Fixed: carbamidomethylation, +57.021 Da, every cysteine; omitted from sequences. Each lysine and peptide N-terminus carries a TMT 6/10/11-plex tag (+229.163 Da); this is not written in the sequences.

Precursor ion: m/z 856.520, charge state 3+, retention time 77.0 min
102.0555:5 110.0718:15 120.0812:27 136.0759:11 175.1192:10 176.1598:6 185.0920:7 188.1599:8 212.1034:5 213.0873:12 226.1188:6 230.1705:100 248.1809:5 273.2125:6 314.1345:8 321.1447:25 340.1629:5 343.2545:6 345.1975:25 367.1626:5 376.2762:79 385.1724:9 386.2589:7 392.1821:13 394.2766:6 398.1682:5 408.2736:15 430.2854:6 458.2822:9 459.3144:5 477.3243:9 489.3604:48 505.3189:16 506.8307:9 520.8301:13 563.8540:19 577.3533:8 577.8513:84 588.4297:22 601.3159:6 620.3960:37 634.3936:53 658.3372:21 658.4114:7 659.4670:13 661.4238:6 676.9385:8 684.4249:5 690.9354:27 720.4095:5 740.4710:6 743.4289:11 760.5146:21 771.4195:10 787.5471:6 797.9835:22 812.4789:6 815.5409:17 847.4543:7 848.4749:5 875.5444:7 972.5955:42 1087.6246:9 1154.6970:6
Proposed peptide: DIKPQNLLVDPDTAVLK at M+1, probable, 90%
Molecular formula: C108[13C]12H203N24[15N]3O33 | Theoretical neutral mass: 2565.5350 Da | Bonds covered: 15 of 16 | Stretches of unproven order: P4-Q5
Marked peaks: 230.1705 [tag ion] | 577.8513 [b6^2] | 376.2762 [y1] | 634.3936 [b7^2] | 489.3604 [y2] | 972.5955 [y7] | 690.9354 [b8^2] | 345.1975 [b1] | 797.9835 [b10^2] | 588.4297 [y3] | 760.5146 [y5] | 815.5409 [b3] | 408.2736 [b3^2] | 520.8301 [b5^2] | 659.4670 [y4] | 213.0873 [internal-DP] | 1087.6246 [y8] | 385.1724 [internal-PDTA] | 458.2822 [b2] | 314.1345 [internal-PDT] | 185.0920 [internal-DP-CO] | 875.5444 [y6] | 740.4710 [b9^2] | 1154.6970 [b6] | 787.5471 [a3] | 226.1188 [internal-PQ] | 430.2854 [a2] | 340.1629 [internal-PQN]

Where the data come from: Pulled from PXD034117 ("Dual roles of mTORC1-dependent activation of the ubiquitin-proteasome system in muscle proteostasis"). Source organism: Mus musculus. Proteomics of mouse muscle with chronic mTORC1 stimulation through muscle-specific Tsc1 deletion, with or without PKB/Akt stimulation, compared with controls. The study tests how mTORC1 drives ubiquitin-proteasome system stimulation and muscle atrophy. The proteins were cleaved with trypsin. Measurements were performed with Q Exactive HF as the instrument.